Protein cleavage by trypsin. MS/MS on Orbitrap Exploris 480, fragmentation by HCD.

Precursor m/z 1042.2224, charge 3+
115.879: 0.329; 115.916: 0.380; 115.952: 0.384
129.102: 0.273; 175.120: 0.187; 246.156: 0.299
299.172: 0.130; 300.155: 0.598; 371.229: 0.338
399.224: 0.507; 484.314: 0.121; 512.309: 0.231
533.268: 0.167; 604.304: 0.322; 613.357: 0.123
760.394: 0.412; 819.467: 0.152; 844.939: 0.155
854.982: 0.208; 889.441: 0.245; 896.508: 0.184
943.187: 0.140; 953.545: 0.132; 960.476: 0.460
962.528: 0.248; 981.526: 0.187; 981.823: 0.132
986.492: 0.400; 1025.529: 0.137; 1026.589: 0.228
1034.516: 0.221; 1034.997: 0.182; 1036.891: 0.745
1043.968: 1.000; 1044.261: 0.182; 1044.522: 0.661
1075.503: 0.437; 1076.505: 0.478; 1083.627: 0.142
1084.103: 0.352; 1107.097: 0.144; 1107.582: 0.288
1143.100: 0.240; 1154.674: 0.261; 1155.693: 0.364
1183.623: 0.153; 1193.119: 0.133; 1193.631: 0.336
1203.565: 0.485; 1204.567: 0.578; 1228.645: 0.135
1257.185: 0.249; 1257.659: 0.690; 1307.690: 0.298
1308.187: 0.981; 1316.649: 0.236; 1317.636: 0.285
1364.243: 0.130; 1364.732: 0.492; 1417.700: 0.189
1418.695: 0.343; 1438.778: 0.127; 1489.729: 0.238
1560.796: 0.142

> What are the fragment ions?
[(175.120, "y1 +R"), (246.156, "y2 +A"), (533.268, "y5 +SAE"), (604.304, "y6 +A"), (760.394, "y8 +GV"), (889.441, "y9 +E"), (960.476, "y10 +A"), (1075.503, "y11 +D"), (1203.565, "y12 +Q"), (1316.649, "y13 +L"), (1417.700, "y14 +T"), (300.155, "b3 +LAD"), (399.224, "b4 +V"), (512.309, "b5 +L"), (613.357, "b6 +T"), (1154.674, "b12"), (1183.623, "y24-H2O²⁺"), (371.229, "a4"), (484.314, "a5"), (1076.505, "y11+i"), (1204.567, "y12+i")]

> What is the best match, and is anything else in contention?
LADVLTGATAKLPADKAATLQDAEGVASAEAR 99%